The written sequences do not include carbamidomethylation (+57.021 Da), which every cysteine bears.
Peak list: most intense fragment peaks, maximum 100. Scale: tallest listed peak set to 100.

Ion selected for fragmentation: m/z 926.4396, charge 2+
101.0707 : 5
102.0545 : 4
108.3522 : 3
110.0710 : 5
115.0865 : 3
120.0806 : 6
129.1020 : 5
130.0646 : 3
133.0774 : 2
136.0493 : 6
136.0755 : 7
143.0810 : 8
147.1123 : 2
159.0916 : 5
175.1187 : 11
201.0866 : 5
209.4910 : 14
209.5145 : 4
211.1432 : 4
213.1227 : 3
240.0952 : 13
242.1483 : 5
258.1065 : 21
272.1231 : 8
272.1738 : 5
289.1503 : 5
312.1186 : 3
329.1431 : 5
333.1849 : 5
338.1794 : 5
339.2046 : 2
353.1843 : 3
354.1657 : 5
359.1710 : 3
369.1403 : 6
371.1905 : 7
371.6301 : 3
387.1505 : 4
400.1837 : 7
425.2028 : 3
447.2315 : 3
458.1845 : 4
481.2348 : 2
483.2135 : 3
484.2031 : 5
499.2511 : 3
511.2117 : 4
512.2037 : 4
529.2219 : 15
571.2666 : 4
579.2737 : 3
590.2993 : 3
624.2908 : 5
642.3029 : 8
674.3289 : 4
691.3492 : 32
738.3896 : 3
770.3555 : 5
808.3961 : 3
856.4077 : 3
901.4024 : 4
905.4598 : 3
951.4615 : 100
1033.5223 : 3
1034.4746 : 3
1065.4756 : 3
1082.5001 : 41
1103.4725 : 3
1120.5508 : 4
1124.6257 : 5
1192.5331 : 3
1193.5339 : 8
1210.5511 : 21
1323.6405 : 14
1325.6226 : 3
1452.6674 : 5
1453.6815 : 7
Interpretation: AAEQELQMPYPFNSAR
Reliability: almost certain, 99%
Modifications: none
Molecular formula: C81H122N22O26S
Matched intensity: 75%
Bond coverage: 11 of 15
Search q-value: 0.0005
Interpreted peaks:
951.4615,y8
1082.5001,y9
691.3492,y6
258.1065,int(EQ)
1210.5511,y10
529.2219,b5
1323.6405,y11
240.0952,int(EQ-H2O)
175.1187,y1
1193.5339,y10-NH3
642.3029,b6
272.1231,b3
143.0810,b2
400.1837,b4
1453.6815,y12 isotope
371.1905,int(QEL)
136.0755,imm(Y)
369.1403,int(EQE-H2O)
120.0806,imm(F)
101.0707,imm(Q)
1452.6674,y12
201.0866,int(AE)
770.3555,b7
242.1483,int(LQ)
333.1849,y3
624.2908,b6-H2O
329.1431,int(AEQ)
387.1505,int(EQE)
102.0545,imm(E)
511.2117,b5-H2O
674.3289,y6-NH3
901.4024,b8
458.1845,int(AEQE)
512.2037,b5-NH3
499.2511,int(QELQ)
1065.4756,y9-NH3
1192.5331,y10-H2O
359.1710,int(PFN)
447.2315,y4
115.0865,a2

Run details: Enzyme: trypsin. The spectra were recorded on Q Exactive HF-X.